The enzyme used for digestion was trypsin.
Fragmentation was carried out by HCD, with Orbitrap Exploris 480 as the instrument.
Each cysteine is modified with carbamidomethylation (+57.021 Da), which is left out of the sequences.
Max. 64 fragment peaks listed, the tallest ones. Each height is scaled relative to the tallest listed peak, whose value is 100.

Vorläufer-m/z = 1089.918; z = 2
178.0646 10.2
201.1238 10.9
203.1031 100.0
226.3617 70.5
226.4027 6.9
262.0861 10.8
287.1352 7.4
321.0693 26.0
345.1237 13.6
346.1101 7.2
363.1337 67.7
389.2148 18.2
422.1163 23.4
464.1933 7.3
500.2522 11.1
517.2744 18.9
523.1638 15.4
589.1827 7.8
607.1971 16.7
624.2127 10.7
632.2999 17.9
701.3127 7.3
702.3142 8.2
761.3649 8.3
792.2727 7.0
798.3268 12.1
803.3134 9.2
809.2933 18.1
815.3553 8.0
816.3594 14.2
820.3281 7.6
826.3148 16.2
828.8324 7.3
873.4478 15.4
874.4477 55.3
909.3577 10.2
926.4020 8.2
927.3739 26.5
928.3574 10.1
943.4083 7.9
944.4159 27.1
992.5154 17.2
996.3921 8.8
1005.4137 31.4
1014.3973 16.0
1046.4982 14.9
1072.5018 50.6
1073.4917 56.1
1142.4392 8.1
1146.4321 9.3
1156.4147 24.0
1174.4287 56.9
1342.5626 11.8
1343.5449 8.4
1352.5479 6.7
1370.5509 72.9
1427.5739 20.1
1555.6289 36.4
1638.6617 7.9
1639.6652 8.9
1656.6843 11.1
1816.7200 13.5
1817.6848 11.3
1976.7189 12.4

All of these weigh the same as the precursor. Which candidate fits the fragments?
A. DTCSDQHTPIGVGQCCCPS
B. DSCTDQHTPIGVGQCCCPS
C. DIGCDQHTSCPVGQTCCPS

Candidate C: DIGCDQHTSCPVGQTCCPS.

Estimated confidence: very high
Peak assignments:
203.1031: y(2)
363.1337: y(3)
523.1638: y(4)
624.2127: y(5)
809.2933: y(7)
1005.4137: y(9)
826.3148: b(7)
1014.3973: b(9)
1174.4287: b(10)
1370.5509: b(12)
1427.5739: b(13)
1555.6289: b(14)
1656.6843: b(15)
1816.7200: b(16)
345.1237: y(3)-H2O
792.2727: y(7)-NH3
909.3577: b(8)-H2O
996.3921: b(9)-H2O
1156.4147: b(10)-H2O
1352.5479: b(12)-H2O
1638.6617: b(15)-H2O
1639.6652: b(15)-NH3
820.3281: b(15)-NH3²⁺
201.1238: a(2)
798.3268: a(7)
1146.4321: a(10)
1342.5626: a(12)
262.0861: TC internal
287.1352: GQT internal
321.0693: CC internal
422.1163: TCC internal